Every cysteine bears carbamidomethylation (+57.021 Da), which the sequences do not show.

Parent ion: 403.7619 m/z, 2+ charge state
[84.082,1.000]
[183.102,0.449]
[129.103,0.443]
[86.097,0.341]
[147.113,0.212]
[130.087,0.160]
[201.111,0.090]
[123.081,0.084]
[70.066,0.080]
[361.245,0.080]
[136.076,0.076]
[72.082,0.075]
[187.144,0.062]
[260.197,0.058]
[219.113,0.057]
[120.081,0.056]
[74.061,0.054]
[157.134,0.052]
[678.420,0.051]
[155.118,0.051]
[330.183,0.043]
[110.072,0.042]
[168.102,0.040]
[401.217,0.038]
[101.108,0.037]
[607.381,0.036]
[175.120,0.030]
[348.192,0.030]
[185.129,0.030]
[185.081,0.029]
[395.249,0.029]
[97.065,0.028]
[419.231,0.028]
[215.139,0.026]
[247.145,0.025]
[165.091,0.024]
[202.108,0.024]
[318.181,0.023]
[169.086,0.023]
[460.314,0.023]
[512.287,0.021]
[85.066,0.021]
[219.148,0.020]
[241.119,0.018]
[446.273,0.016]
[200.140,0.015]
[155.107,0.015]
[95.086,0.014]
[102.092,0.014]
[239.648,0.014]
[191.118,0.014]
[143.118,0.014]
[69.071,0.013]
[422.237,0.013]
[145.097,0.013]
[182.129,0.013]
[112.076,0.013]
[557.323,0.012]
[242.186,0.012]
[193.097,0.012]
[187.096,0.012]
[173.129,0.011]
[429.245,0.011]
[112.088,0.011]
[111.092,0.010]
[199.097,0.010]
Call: KAFVTLK (confidence 99%)
Mods: none | Calculated mass: 805.5062 Da | Precursor mass error: +3.8 ppm | Matched intensity: 63% | Backbone bonds with an ion: 6 of 6 | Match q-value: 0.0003 | Protein: Large ribosomal subunit protein uL23 (rplW, A0A0K2G9I7) | Measured neutral mass: 805.509 Da
Fragment ions: immonium V at 72.08 | immonium T at 74.06 | immonium K-NH3 at 84.08 | immonium L/I at 86.10 | a1 at 101.11 | immonium F at 120.08 | y1-H2O at 129.10 | y1-NH3 at 130.09 | y1 at 147.11 | b2-H2O at 182.13 | b2 at 200.14 | y2-H2O at 242.19 | y2 at 260.20 | internal AFV at 318.18 | b3-NH3 at 330.18 | internal FVT at 348.19 | y3 at 361.25 | precursor-NH3^2 at 395.25 | internal AFVT at 419.23 | b4 at 446.27 | y4 at 460.31 | y5 at 607.38 | y6 at 678.42

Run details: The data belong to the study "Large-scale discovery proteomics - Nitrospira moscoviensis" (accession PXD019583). This sample is of Nitrospira moscoviensis origin. Experimental condition: strain: M-1; genome: NZ_CP011801.1; material: cells; medium: NOB mineral salts medium with nitrite; setting: membrane bioreactor, steady state; extract: membrane protein fraction (DDM solubilised). Digestion was done with trypsin. Mass spectrometer used: Q Exactive.